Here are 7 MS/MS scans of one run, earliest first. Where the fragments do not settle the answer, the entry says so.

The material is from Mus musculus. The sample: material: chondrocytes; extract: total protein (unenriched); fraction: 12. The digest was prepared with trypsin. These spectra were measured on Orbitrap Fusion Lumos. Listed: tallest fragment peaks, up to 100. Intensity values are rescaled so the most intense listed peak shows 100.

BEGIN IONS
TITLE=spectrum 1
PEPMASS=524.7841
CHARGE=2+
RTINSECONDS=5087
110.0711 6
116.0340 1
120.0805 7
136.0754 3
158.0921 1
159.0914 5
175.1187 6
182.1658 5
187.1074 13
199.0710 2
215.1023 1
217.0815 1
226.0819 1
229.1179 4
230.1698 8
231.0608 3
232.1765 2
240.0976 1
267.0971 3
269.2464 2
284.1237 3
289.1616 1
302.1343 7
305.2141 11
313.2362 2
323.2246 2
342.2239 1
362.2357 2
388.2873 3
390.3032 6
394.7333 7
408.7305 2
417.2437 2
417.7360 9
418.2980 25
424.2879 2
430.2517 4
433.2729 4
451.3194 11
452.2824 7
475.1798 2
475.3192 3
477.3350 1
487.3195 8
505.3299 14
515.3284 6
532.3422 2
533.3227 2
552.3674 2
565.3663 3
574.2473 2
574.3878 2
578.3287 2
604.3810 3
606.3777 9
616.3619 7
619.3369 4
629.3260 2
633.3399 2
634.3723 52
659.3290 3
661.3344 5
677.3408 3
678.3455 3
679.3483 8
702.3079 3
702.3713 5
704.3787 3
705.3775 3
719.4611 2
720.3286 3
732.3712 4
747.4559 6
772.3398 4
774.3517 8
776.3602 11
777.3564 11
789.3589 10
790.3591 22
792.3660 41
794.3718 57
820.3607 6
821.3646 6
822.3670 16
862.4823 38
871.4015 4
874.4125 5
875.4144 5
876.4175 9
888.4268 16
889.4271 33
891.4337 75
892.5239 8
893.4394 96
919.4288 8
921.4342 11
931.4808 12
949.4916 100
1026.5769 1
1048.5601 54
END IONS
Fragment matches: none
First choice: no confident match

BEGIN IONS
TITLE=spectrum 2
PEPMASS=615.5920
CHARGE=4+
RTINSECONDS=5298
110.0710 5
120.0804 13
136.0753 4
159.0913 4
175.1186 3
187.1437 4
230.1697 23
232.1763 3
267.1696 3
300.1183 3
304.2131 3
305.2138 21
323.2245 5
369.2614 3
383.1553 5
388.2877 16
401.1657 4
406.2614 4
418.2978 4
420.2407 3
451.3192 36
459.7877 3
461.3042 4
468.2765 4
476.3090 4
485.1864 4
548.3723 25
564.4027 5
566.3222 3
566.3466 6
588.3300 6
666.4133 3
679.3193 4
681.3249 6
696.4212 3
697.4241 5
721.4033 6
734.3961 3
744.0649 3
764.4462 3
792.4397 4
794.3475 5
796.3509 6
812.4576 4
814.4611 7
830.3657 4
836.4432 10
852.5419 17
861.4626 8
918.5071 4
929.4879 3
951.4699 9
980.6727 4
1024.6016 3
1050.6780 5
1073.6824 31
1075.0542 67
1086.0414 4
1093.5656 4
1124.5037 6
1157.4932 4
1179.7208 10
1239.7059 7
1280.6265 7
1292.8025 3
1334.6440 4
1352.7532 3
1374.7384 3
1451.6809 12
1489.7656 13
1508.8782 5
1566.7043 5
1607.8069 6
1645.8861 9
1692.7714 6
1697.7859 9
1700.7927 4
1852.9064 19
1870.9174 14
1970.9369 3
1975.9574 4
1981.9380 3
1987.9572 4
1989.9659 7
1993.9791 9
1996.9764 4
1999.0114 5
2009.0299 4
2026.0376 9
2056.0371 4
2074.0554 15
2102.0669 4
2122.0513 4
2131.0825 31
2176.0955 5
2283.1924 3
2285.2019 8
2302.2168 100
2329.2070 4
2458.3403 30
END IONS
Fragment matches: 451.3192 -> y_1 +K[+304.2071], 566.3466 -> y_2 +D, 814.4611 -> y_4 +TF, 951.4699 -> y_5 +D[+21.9819], 1280.6265 -> y_8 +LTD, 1607.8069 -> y_11 +VVE, 369.2614 -> b_1 2+ +[+304.2071]-K[+304.2071], 852.5419 -> b_2 +D, 476.3090 -> b_3 2+ +V, 1050.6780 -> b_4 +V, 1179.7208 -> b_5 +E, 1292.8025 -> b_6 +L, 697.4241 -> b_7 2+ +T, 1508.8782 -> b_8 +D, 1645.8861 -> b_9 +D[+21.9819], 2009.0299 -> b_12 +TFD, 120.0804 -> Imm-F, 305.2138 -> cleaved tag
First choice: [+304.2071]-K[+304.2071]DVVELTDDTFDK[+304.2071] + a sodium ion in place of a proton (+21.982 Da) (site open) (prob. 90%)

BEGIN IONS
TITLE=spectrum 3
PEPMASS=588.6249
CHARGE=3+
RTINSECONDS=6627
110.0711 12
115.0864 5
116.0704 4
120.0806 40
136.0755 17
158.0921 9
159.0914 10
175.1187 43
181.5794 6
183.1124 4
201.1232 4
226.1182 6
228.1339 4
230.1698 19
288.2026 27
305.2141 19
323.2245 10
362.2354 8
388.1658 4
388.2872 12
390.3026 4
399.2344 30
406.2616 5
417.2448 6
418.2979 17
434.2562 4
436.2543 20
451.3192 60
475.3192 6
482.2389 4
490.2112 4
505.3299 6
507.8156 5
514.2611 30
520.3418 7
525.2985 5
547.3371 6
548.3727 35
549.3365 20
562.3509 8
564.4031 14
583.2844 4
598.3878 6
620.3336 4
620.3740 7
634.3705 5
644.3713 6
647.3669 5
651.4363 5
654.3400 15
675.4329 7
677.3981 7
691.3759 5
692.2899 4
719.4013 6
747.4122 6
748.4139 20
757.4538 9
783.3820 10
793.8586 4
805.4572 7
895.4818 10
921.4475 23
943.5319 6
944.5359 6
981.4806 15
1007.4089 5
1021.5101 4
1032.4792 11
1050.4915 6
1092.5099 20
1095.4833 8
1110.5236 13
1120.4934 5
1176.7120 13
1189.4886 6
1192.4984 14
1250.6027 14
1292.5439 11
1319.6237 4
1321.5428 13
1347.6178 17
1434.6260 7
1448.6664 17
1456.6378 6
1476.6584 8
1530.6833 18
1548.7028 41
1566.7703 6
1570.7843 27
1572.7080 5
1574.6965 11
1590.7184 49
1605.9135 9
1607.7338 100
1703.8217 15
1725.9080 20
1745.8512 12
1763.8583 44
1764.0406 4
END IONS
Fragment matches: 175.1187 -> y_1 +R, 288.2026 -> y_2 +I, 417.2448 -> y_3 +E, 644.3713 -> y_5 +LN, 757.4538 -> y_6 +L, 943.5319 -> y_7 +W, 1110.5236 -> y_8 +E[+37.9469], 362.2354 -> b_1 +[+304.2071]-G, 525.2985 -> b_2 +Y, 654.3400 -> b_3 +E, 1007.4089 -> b_5 +E[+37.9469]W, 1120.4934 -> b_6 +L, 1347.6178 -> b_8 +LN, 1476.6584 -> b_9 +E, 158.0921 -> y_1-NH3, 399.2344 -> y_3-H2O, 514.2611 -> y_4-NH3, 1092.5099 -> y_8-H2O, 1572.7080 -> b_10-NH3, 1319.6237 -> a_8, 1448.6664 -> a_9, 1763.8583 -> precursor, 136.0755 -> Imm-Y, 159.0914 -> Imm-W, 305.2141 -> cleaved tag, 944.5359 -> y_7 isotope
First choice: [+304.2071]-GYEEWLLNEIR + a calcium ion in place of two protons (+37.947 Da) (site open) (prob. 90%)

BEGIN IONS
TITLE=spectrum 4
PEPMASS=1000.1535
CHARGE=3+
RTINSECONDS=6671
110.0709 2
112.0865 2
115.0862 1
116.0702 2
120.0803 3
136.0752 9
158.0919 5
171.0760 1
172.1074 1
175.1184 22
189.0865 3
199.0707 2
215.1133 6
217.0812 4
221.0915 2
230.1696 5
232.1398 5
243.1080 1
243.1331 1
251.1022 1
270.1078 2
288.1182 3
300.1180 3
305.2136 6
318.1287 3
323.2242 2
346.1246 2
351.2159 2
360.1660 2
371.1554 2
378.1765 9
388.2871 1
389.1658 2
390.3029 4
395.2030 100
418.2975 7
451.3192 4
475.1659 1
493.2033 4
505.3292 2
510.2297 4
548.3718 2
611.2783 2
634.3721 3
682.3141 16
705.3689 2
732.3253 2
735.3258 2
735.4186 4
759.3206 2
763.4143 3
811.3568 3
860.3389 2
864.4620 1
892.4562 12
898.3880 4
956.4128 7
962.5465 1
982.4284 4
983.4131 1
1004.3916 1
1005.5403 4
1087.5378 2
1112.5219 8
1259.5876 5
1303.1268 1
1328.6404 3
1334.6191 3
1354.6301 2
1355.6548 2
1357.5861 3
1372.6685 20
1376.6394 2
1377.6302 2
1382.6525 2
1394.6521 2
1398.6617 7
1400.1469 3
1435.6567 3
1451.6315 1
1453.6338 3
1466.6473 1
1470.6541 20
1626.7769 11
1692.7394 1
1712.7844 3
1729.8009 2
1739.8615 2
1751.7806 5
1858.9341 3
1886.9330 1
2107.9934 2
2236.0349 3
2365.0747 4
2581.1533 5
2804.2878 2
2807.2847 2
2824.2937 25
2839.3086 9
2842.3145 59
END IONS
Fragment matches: 175.1184 -> y_1 +R, 232.1398 -> y_2 +G, 395.2030 -> y_3 +Y, 510.2297 -> y_4 +D, 611.2783 -> y_5 +T, 682.3141 -> y_6 +A, 811.3568 -> y_7 +E, 898.3880 -> y_8 +S, 1112.5219 -> y_10 +LT, 1259.5876 -> y_11 +F, 1372.6685 -> y_12 +L, 1751.7806 -> y_15 +NQD[+21.9819], 2236.0349 -> y_19, 2365.0747 -> y_20 +E, 2581.1533 -> y_22 +SE, 418.2975 -> b_1 +[+304.2071]-L, 505.3292 -> b_2 +S, 634.3721 -> b_3 +E, 763.4143 -> b_4 +E, 892.4562 -> b_5 +E, 1005.5403 -> b_6 +I, 1626.7769 -> b_11, 1739.8615 -> b_12 +L, 1886.9330 -> b_13 +F, 158.0919 -> y_1-NH3, 215.1133 -> y_2-NH3, 378.1765 -> y_3-NH3, 493.2033 -> y_4-NH3, 1355.6548 -> y_12-NH3, 2807.2847 -> b_22-NH3, 390.3029 -> a_1, 735.4186 -> a_4, 864.4620 -> a_5, 1858.9341 -> a_13, 171.0760 -> internal TS-H2O, 189.0865 -> internal TS, 199.0707 -> internal SE-H2O, 217.0812 -> internal SE, 221.0915 -> internal YG, 243.1080 -> internal NQ, 243.1331 -> internal EI, 270.1078 -> internal SEA-H2O, 288.1182 -> internal SEA, 300.1180 -> internal TSE-H2O, 318.1287 -> internal TSE, 346.1246 -> internal SEE, 389.1658 -> internal TSEA, 475.1659 -> internal SEEE, 112.0865 -> Imm-R-NH3, 120.0803 -> Imm-F, 136.0752 -> Imm-Y, 305.2136 -> cleaved tag
First choice: [+304.2071]-LSEEEILENQDLFLTSEATDYGR with a sodium ion in place of a proton (+21.982 Da); the site is not settled (prob. 90%)

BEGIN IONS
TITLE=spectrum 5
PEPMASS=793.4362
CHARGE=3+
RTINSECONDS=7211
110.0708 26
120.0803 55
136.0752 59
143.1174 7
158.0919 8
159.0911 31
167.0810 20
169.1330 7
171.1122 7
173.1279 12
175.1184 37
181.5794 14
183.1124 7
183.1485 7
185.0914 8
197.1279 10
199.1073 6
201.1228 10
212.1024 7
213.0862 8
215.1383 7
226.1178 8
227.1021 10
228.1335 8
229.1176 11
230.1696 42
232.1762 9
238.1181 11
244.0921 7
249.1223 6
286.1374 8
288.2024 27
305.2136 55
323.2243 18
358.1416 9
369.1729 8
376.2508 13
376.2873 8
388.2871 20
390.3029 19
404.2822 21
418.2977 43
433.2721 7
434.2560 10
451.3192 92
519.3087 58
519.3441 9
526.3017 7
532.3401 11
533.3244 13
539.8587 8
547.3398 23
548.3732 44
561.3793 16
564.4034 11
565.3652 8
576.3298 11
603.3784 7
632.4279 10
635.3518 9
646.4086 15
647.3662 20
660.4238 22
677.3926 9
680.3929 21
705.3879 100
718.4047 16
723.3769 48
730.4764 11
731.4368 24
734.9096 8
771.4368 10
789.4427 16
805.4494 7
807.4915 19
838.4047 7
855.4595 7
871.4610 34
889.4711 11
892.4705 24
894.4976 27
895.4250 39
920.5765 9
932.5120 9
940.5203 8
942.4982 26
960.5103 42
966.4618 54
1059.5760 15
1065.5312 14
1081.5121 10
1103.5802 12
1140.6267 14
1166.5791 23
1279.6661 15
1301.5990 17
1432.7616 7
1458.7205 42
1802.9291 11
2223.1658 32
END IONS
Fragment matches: none
First choice: unassigned

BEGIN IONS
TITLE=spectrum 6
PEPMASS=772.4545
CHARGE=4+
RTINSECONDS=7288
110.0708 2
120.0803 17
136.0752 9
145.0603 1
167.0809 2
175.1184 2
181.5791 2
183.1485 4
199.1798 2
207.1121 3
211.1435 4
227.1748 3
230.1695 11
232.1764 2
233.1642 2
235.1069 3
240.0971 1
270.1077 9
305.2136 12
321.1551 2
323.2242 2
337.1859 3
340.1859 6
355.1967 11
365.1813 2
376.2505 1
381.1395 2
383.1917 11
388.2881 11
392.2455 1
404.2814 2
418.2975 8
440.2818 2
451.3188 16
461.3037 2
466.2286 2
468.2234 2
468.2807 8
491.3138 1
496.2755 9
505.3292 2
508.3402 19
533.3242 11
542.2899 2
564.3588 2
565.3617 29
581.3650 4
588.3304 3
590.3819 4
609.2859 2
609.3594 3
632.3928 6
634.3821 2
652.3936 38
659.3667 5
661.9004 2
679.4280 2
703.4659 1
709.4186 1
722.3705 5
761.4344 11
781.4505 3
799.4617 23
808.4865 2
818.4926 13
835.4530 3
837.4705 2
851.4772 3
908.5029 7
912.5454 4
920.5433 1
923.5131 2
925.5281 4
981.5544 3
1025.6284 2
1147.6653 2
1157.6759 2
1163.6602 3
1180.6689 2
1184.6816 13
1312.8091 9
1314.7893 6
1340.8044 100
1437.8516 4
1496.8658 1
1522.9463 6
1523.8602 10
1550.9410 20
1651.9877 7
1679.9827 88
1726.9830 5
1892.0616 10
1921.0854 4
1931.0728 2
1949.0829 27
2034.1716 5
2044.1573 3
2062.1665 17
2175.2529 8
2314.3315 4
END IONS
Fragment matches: 451.3188 -> y_1 +K[+304.2071], 508.3402 -> y_2 +G, 565.3617 -> y_3 +G, 652.3936 -> y_4 +S, 799.4617 -> y_5 +F, 912.5454 -> y_6 +L, 1025.6284 -> y_7 +L, 418.2975 -> b_1 +[+304.2071]-L, 533.3242 -> b_2 +D, 632.3928 -> b_3 +V, 761.4344 -> b_4 +E, 908.5029 -> b_5 +F, 1340.8044 -> b_6 +K[+304.2071], 1437.8516 -> b_7 +P, 1550.9410 -> b_8 +L, 1679.9827 -> b_9 +E, 1892.0616 -> b_11 +PN[+0.9840], 1949.0829 -> b_12 +G, 2062.1665 -> b_13 +I, 2175.2529 -> b_14 +L, 491.3138 -> y_2-NH3, 634.3821 -> y_4-H2O, 781.4505 -> y_5-H2O, 661.9004 -> b_6-H2O 2+, 1931.0728 -> b_12-H2O, 2044.1573 -> b_13-H2O, 505.3292 -> a_2, 1312.8091 -> a_6, 1522.9463 -> a_8, 1651.9877 -> a_9, 1921.0854 -> a_12, 2034.1716 -> a_13, 145.0603 -> internal SG, 183.1485 -> internal PL-CO, 199.1798 -> internal IL-CO, 207.1121 -> internal FS-CO, 211.1435 -> internal PL, 227.1748 -> internal IL, 235.1069 -> internal FS, 270.1077 -> internal PN[+0.9840]G, 340.1859 -> internal PLE, 383.1917 -> internal PN[+0.9840]GI, 496.2755 -> internal PN[+0.9840]GIL, 609.2859 -> internal PLEPN[+0.9840]G, 609.3594 -> internal PN[+0.9840]GILL, 709.4186 -> internal EFK[+304.2071], 808.4865 -> internal VEFK[+304.2071], 120.0803 -> Imm-F, 305.2136 -> cleaved tag
First choice: [+304.2071]-LDVEFK[+304.2071]PLEPN[+0.9840]GILLFSGGK[+304.2071] (prob. 95%)
Intensity explained: 75%
Bond coverage: 18 of 19
Residues whose order the peaks leave open: P10-N11

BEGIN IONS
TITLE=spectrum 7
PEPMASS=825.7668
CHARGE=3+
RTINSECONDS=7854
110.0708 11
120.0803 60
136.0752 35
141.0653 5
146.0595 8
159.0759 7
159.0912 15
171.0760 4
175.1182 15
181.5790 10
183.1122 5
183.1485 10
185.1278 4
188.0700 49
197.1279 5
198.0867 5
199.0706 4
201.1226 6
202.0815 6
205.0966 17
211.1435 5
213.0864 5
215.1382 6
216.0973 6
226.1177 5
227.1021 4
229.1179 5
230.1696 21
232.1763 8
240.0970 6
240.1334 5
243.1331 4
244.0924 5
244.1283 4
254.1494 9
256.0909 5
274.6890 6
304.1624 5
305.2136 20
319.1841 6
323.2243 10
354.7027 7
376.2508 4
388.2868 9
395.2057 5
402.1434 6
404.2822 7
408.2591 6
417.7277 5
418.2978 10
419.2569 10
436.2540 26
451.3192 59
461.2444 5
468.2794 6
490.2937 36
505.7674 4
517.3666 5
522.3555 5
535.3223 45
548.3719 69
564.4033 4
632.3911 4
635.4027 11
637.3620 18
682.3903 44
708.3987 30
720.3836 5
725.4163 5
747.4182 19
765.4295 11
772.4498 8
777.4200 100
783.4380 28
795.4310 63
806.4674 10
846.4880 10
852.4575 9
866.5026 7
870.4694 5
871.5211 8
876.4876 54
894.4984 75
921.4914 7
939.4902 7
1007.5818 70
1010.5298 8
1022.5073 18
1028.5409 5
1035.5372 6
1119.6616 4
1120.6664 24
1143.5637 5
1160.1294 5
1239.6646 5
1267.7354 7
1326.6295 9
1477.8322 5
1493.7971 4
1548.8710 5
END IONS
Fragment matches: 205.0966 -> y_1 +W, 304.1624 -> y_2 +V, 419.2569 -> b_1 +[+304.2071]-N, 490.2937 -> b_2 +A, 637.3620 -> b_3 +F, 708.3987 -> b_4 +A, 795.4310 -> b_5 +S, 894.4984 -> b_6 +V, 1007.5818 -> b_7 +I, 1120.6664 -> b_8 +L, 1267.7354 -> b_9 +F, 777.4200 -> b_5-H2O, 876.4876 -> b_6-H2O, 866.5026 -> a_6, 226.1177 -> internal SGV-H2O, 244.1283 -> internal SGV, 120.0803 -> Imm-F, 159.0912 -> Imm-W, 305.2136 -> cleaved tag
First choice: [+304.2071]-NAFASVILFGTNNSSSISGVW (prob. 99%)
Intensity explained: 42%
Bond coverage: 11 of 20
Residues whose order the peaks leave open: G10-G19